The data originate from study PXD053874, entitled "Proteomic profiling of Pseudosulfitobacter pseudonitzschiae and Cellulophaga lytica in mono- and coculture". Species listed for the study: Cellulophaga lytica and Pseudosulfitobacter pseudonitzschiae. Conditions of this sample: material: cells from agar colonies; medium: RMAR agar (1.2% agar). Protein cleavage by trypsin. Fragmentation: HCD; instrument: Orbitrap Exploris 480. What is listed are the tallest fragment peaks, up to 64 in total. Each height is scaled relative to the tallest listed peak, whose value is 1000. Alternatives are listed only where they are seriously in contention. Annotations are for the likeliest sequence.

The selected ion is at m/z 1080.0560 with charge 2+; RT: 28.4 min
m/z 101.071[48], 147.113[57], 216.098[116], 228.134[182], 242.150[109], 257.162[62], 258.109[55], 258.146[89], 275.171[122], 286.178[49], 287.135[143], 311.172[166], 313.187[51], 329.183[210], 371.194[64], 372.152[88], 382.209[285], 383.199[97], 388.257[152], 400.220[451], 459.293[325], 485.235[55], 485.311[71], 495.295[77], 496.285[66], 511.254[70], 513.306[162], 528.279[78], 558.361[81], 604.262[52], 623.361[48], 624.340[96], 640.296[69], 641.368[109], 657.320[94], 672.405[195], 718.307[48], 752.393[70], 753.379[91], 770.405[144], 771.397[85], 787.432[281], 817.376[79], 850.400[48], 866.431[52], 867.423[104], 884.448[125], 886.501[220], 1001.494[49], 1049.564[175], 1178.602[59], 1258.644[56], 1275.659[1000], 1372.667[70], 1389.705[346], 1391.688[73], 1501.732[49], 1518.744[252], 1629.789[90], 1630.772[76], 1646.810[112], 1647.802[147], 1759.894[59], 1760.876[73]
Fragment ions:
| m/z | ion |
|---|---|
| 147.113 | y1 +K |
| 275.171 | y2 +Q |
| 388.257 | y3 +L |
| 459.293 | y4 +A |
| 558.361 | y5 +V |
| 672.405 | y6 +N |
| 787.432 | y7 +D |
| 886.501 | y8 +V |
| 1049.564 | y9 +Y |
| 1178.602 | y10 +E |
| 1275.659 | y11 +P |
| 1389.705 | y12 +N |
| 1518.744 | y13 +E |
| 1646.810 | y14 +Q |
| 1759.894 | y15 +L |
| 228.134 | b2 +IN |
| 329.183 | b3 +T |
| 400.220 | b4 +A |
| 513.306 | b5 +L |
| 641.368 | b6 +Q |
| 770.405 | b7 +E |
| 884.448 | b8 +N |
| 1372.667 | b12 |
| 257.162 | y2-H2O |
| 258.146 | y2-NH3 |
| 1258.644 | y11-NH3 |
| 1501.732 | y13-NH3 |
| 1629.789 | y14-NH3 |
| 311.172 | b3-H2O |
| 382.209 | b4-H2O |
| 495.295 | b5-H2O |
| 624.340 | b6-NH3 |
| 752.393 | b7-H2O |
| 753.379 | b7-NH3 |
| 866.431 | b8-H2O |
| 867.423 | b8-NH3 |
| 485.311 | a5 |
| 216.098 | NT internal |
| 242.150 | LQ internal |
| 258.109 | QE internal |
| 286.178 | TAL internal |
| 287.135 | NTA internal |
| 313.187 | ALQ internal |
| 371.194 | LQE internal |
| 372.152 | QEN internal |
| 485.235 | LQEN internal |
| 604.262 | PEYVD internal |
| 718.307 | PEYVDN internal |
| 101.071 | imm. Q |
| 1647.802 | y14 iso1 |
Suggested sequence: INTALQENPEYVDNVALQK
Chance of being right: 99%
Other contenders: -
Mods: none | Elemental formula: C94H151N25O33 | Calculated mass: 2158.0906 Da | Bonds covered: 17 of 18 | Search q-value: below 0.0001 | Protein: Amidophosphoribosyltransferase (Celly_1248, F0RGP7) | Position in protein: 90-108 | Taxon: Cellulophaga lytica | Measured neutral mass: 2158.097 Da